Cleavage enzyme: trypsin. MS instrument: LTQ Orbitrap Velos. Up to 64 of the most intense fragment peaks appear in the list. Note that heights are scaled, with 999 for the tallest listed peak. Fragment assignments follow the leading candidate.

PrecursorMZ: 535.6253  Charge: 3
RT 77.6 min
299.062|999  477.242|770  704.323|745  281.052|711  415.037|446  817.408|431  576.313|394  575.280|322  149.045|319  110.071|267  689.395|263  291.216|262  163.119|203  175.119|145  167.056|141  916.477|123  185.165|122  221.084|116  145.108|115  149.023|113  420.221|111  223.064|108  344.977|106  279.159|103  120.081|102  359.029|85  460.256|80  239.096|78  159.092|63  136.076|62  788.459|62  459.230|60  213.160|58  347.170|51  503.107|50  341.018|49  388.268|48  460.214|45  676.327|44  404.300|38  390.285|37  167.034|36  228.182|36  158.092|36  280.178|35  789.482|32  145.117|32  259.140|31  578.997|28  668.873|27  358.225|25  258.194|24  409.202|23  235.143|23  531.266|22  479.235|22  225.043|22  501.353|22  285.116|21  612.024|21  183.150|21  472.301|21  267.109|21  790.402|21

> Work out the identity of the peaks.
  175.119 y1
  420.221 y4
  477.242 y5
  576.313 y6
  689.395 y7
  788.459 y8
  347.170 b2
  460.256 b3
  575.280 b4
  704.323 b5
  817.408 b6
  916.477 b7
  158.092 y1-17
  259.140 y2-17
  459.230 y5-18
  460.214 y5-17
  676.327 a5
  185.165 int. IV-28
  213.160 int. IV

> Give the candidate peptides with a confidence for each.
[iTRAQ4plex]-SDIDEIVLVGGSTR
Confidence: very strong

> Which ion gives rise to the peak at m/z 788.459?
The identity of the m/z 788.459 peak is y8: the last 8 residues (VLVGGSTR), charge 1+.